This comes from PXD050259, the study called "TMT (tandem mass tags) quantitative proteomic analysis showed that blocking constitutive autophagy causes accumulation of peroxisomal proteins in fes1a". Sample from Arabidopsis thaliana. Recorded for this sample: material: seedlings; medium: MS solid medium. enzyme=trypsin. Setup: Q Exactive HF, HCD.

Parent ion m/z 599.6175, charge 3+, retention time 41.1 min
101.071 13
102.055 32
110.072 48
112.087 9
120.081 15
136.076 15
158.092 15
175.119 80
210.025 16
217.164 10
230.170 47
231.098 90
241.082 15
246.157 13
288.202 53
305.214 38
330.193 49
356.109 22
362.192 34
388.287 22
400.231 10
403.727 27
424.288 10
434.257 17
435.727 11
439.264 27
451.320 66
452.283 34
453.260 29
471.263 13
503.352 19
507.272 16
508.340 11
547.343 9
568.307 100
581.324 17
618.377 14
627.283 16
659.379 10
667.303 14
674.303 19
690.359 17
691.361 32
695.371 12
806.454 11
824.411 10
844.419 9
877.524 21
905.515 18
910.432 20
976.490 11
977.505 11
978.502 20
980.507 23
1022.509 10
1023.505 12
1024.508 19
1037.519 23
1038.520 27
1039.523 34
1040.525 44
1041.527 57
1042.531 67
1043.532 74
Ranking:
- [+304.2071]-FENEEAVC[+57.0215]NPQR 90%
Mods: a TMTpro tag on the N-terminus and carbamidomethylation on C8
Formula: C69[13C]7H118N20[15N]2O26S
Theoretical neutral mass: 1795.8484 Da
Matched intensity: 19%
Backbone bonds with an ion: 8 of 11
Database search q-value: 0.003
Source protein: Sorting nexin 2A (SNX2A, Q8L5Z7)
Precursor neutral mass: 1795.831 Da
Fragment assignments: 101.07 immonium Q; 102.06 immonium E; 112.09 immonium R-17; 120.08 immonium F; 158.09 y1-17; 175.12 y1; 305.21 cleaved tag; 400.23 y3; 424.29 a1; 452.28 b1; 581.32 b2; 674.30 y5; 695.37 b3; 824.41 b4; 844.42 y7